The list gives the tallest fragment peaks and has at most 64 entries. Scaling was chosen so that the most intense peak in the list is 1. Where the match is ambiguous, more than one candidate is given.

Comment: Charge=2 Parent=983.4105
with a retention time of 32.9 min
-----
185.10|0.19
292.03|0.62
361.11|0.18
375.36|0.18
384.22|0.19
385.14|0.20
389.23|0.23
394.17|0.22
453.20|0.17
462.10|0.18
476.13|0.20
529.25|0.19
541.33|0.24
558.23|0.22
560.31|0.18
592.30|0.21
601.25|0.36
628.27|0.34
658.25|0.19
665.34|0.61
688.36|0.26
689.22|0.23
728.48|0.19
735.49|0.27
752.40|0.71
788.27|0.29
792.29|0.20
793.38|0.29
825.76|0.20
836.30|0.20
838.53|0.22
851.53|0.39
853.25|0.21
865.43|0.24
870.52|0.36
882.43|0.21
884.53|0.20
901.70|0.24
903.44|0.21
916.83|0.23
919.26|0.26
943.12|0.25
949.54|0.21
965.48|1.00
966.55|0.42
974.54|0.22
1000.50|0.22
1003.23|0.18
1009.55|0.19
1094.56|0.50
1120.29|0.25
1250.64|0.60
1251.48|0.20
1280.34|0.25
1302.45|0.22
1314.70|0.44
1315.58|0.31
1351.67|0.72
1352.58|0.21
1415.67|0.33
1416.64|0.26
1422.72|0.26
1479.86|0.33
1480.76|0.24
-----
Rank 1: SGFMGATGYENVSPDM(ox)MR
ID confidence: 0.50
Could also be: SGFMGATGYENVSPDMM(ox)R (prob. 0.45)
Positional isomers that this scan does not fully resolve.
Annotation (first sequence): 292.03 (b3), 453.20 (y3), 665.34 (y5), 752.40 (y6), 851.53 (y7), 965.48 (y8), 966.55 (y8 isotope), 974.54 (precursor-H2O^2+), 1094.56 (y9), 1314.70 (y11), 1315.58 (y11 isotope), 1415.67 (y12), 1416.64 (y12 isotope)

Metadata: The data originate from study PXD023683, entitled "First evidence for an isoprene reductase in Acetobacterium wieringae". Experimental condition: organism: enrichment culture (Acetobacterium wieringae and Comamonas sp.); material: cells; medium: H2/bicarbonate minimal medium; treatment: isoprene; time: 10 days. The peptides come from proteins digested with trypsin. Acquisition details: instrument Orbitrap Fusion Lumos, fragmentation HCD. Fragments were measured at unit resolution, so match them within 0.5 m/z.